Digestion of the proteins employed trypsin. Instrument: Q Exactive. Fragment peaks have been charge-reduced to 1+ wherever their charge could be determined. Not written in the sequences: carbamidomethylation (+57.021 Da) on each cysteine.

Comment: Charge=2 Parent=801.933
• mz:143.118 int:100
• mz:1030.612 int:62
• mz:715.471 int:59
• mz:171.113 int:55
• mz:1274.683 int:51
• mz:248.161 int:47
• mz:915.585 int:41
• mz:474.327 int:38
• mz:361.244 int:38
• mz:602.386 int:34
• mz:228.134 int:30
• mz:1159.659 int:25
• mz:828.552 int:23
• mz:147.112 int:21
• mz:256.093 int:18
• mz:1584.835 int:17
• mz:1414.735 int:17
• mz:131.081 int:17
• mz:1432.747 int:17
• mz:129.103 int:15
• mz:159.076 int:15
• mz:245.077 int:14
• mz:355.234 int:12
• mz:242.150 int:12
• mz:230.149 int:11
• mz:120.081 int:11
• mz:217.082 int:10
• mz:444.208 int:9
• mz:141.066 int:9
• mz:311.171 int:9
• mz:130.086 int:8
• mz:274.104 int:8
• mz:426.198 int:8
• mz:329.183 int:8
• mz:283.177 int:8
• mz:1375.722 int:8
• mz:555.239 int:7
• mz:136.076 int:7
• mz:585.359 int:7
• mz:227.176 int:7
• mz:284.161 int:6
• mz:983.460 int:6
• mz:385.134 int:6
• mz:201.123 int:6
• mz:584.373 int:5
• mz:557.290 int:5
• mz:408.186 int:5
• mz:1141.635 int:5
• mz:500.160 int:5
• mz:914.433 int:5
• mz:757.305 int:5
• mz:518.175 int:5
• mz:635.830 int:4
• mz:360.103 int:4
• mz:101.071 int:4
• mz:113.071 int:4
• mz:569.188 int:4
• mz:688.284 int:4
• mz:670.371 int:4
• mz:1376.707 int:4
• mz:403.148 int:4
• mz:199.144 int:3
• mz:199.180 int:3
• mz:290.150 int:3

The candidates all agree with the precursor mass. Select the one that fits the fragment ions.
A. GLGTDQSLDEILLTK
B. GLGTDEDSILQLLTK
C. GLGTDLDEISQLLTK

Candidate B. For the b and y ions, the match counts are 12 for A, 18 for B and 15 for C.

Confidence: 99%
Interpreted peaks: Imm-Q = 101.071, y1-H2O = 129.103, y1-NH3 = 130.086, internal-GT-CO = 131.081, internal-GT-H2O = 141.066, a2 = 143.118, y1 = 147.112, internal-GT = 159.076, b2 = 171.113, internal-IL-CO = 199.180, internal-SI = 201.123, internal-TD = 217.082, internal-IL = 227.176, b3 = 228.134, y2-H2O = 230.149, internal-LQ = 242.150, internal-DE = 245.077, y2 = 248.161, internal-GTD-H2O = 256.093, internal-GTD = 274.104, b4-H2O = 311.171, b4 = 329.183, internal-ILQ = 355.234, internal-DED = 360.103, y3 = 361.244, internal-GTDE = 403.148, b5-H2O = 426.198, b5 = 444.208, y4 = 474.327, b6-H2O = 555.239, y5-H2O = 584.373, y5-NH3 = 585.359, y5 = 602.386, b7 = 688.284, y6 = 715.471, b8-H2O = 757.305, y7 = 828.552, y8 = 915.585, b10-H2O = 983.460, y9 = 1030.612, y10-H2O = 1141.635, y10 = 1159.659, y11 = 1274.683, y12 = 1375.722, y13-H2O = 1414.735, y13 = 1432.747